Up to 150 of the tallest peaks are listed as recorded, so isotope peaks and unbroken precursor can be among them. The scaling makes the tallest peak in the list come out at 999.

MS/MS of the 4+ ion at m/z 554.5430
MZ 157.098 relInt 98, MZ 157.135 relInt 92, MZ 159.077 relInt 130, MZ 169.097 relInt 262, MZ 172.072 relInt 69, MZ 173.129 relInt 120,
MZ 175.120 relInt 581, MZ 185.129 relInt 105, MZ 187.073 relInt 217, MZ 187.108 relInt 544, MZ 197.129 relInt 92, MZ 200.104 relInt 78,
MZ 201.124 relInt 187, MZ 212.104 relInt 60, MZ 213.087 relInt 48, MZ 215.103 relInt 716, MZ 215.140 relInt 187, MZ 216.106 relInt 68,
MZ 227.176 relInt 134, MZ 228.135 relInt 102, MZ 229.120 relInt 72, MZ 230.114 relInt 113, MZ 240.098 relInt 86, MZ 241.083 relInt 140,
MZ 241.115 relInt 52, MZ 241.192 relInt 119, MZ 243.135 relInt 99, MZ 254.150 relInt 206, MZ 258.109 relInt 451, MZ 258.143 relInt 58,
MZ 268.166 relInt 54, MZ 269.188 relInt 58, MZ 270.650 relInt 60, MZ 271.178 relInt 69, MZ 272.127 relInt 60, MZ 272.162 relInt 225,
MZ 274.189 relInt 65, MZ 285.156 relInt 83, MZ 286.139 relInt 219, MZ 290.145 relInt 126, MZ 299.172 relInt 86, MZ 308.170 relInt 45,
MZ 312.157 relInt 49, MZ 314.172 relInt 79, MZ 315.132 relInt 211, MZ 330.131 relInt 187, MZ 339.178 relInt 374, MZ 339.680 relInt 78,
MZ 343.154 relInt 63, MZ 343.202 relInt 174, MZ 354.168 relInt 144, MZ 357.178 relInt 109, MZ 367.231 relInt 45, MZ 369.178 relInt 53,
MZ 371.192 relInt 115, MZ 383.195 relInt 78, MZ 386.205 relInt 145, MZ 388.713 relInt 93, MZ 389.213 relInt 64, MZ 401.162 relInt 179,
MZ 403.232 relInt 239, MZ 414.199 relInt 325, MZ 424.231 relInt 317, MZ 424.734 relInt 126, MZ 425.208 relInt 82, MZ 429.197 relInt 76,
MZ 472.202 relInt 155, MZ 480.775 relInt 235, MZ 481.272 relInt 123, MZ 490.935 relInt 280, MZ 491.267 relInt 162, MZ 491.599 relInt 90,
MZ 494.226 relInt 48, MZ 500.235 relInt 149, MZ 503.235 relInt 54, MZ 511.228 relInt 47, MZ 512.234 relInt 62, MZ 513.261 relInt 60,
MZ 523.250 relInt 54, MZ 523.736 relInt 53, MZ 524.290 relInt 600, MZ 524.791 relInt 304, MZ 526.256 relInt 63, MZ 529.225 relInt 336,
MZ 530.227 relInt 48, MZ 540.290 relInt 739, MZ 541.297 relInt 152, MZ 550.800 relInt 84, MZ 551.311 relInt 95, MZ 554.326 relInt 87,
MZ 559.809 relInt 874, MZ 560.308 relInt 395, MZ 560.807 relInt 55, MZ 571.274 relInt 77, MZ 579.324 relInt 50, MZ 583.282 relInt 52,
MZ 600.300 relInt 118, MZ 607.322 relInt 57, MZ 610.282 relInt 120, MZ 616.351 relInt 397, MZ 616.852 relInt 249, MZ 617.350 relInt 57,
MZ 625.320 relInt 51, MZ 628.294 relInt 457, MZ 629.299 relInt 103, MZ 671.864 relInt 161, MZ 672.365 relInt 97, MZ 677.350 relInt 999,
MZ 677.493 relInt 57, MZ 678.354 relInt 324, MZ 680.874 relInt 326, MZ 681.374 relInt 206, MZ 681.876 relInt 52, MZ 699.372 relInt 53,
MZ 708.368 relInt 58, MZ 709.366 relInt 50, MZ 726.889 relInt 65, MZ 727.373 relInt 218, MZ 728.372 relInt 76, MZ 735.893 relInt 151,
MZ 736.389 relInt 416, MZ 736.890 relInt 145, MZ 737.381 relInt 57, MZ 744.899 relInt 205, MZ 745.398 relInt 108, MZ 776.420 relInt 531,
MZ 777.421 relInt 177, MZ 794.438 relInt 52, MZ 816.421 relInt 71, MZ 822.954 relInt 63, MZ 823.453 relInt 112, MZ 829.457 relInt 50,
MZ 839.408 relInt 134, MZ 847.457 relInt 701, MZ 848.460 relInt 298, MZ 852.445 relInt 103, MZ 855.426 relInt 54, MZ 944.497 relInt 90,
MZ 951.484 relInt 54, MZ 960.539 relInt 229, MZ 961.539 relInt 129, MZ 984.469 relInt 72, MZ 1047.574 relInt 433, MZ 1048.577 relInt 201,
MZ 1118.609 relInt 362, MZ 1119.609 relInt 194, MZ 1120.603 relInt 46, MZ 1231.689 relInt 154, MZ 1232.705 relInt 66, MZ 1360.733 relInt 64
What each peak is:
157.10 int GV
157.14 int LA-CO
159.08 int AS
173.13 int SL-CO
175.12 y1
185.13 int LA
187.07 int DA
187.11 a2
200.10 int AAG
201.12 int SL
215.10 b2
215.14 int EL-CO
216.11 b2 13C
228.14 int VQ
229.12 int LD
230.11 int QE-CO
240.10 int QE-H2O
243.14 int EL
254.15 int LAS-H2O
258.11 int QE
270.65 y4++
272.16 int LAS
285.16 int GVQ
286.14 int VDA
290.15 y2
299.17 int AAGV
308.17 int AVH
314.17 b3
315.13 int DAAG
330.13 int DVD
339.18 y5++
339.68 y5++ 13C
357.18 int VQE
371.19 int QEL
386.21 y3-NH3
388.71 y6++
389.21 y6++ 13C
403.23 y3
414.20 int GVQE
424.23 y7++
424.73 y7++ 13C
429.20 b4
480.78 y8++
481.27 y8++ 13C
500.24 b5
503.24 int HHLD
524.29 y9++
524.79 y9++ 13C
540.29 y4
541.30 y4 13C
550.80 y10-H2O++
559.81 y10++
560.31 y10++ 13C
560.81 y10++ 13C2
571.27 b6
600.30 a7
610.28 b7-H2O
616.35 y11++
616.85 y11++ 13C
617.35 y11++ 13C2
628.29 b7
629.30 b7 13C
671.86 y12-H2O++
672.37 y12-H2O++ 13C
677.35 y5
678.35 y5 13C
680.87 y12++
681.37 y12++ 13C
681.88 y12++ 13C2
735.89 y13-H2O++
736.39 y13-NH3++
736.89 y13-NH3++ 13C
744.90 y13++
745.40 y13++ 13C
776.42 y6
777.42 y6 13C
794.44 y14++
822.95 y15++
823.45 y15++ 13C
847.46 y7
848.46 y7 13C
855.43 b9
960.54 y8
961.54 y8 13C
984.47 b10
1047.57 y9
1048.58 y9 13C
1118.61 y10
1119.61 y10 13C
1120.60 y10 13C2
1231.69 y11
1360.73 y12
Suggested sequence: VDVDAAGVQELASLAVHHLDR [0.99]
Modifications: none; Formula: C95H155N29O32; Matched intensity: 79%; Cleavages seen: 19 of 20; Observed mass: 2214.143 Da

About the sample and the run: Sample origin: Bombyx mori. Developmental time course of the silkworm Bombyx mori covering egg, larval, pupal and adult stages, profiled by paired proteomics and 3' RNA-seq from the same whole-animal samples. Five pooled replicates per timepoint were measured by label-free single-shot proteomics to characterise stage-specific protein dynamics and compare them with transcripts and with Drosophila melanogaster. Conditions of this sample: material: whole animal; time: pupa, day 3 post-pupation; stage: pupa. Enzyme: trypsin. Instrument and fragmentation method: Orbitrap Exploris 480, HCD.